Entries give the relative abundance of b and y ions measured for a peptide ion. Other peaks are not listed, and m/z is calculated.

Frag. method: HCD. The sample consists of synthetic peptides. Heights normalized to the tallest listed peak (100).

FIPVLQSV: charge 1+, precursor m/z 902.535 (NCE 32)
118.09/4 y1
205.12/3 y2
261.16/28 b2
333.18/19 y3
358.21/14 b3
446.26/16 y4
457.28/36 b4
570.36/11 b5
642.38/100 y6
698.42/6 b6

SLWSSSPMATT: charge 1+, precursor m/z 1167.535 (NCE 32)
201.12/7 b2
292.15/2 y3
387.20/16 b3
423.19/2 y4
474.23/18 b4
520.24/100 y5
607.28/12 y6
648.30/7 b6
745.35/5 b7
947.43/3 b9
967.42/3 y9

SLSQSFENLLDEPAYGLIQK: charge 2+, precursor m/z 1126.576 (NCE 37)
147.11/13 y1
201.12/64 b2
275.17/47 y2
288.16/14 b3
388.26/52 y3
416.21/7 b4
501.34/23 y4
558.36/78 y5
650.31/4 b6
721.42/47 y6
779.36/3 b7
792.46/9 y7
889.51/100 y8
893.40/3 b8
1006.48/7 b9
1018.56/20 y9
1133.58/24 y10
1246.67/22 y11
1359.75/7 y12
1473.79/6 y13
1602.84/3 y14

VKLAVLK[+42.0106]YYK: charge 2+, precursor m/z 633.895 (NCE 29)
147.11/8 y1
228.17/31 b2
310.18/6 y2
341.25/12 b3
412.29/6 b4
473.24/11 y3
511.36/4 b5
584.36/40 y9++
624.44/2 b6
643.34/12 y4
756.43/18 y5
794.55/1 b7
855.50/24 y6
926.53/52 y7
957.61/3 b8
1039.62/100 y8
1120.68/3 b9
1167.71/3 y9

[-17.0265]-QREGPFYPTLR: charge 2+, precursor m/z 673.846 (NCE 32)
175.12/76 y1
268.14/43 b2
288.20/6 y2
349.67/2 b6++
389.25/3 y3
397.18/21 b3
431.20/3 b7++
447.25/16 y7++
454.20/11 b4
475.76/4 y8++
486.30/100 y4
649.37/41 y5
698.33/32 b6
796.44/12 y6
861.39/64 b7
893.49/23 y7
950.51/37 y8
958.44/2 b8
1059.49/16 b9
1079.55/33 y9
1172.57/19 b10

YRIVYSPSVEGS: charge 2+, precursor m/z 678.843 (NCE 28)
106.05/8 y1
320.17/3 b2
433.26/4 b3
440.24/7 b7++
478.21/4 y5
532.32/38 b4
597.81/2 b10++
626.32/12 b11++
662.30/40 y7
695.39/100 b5
825.36/16 y8
879.47/31 b7
1251.64/3 b11

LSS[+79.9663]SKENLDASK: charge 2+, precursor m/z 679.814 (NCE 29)
147.11/43 y1
201.12/74 b2
234.14/76 y2
305.18/100 y3
420.21/50 y4
527.73/20 b9++
533.29/21 y5
579.76/28 y10++
623.27/77 y11++
647.34/50 y6
712.29/13 b6
776.38/62 y7
904.47/26 y8
939.42/21 b8
1054.45/32 b9
1125.48/21 b10
1158.50/11 y10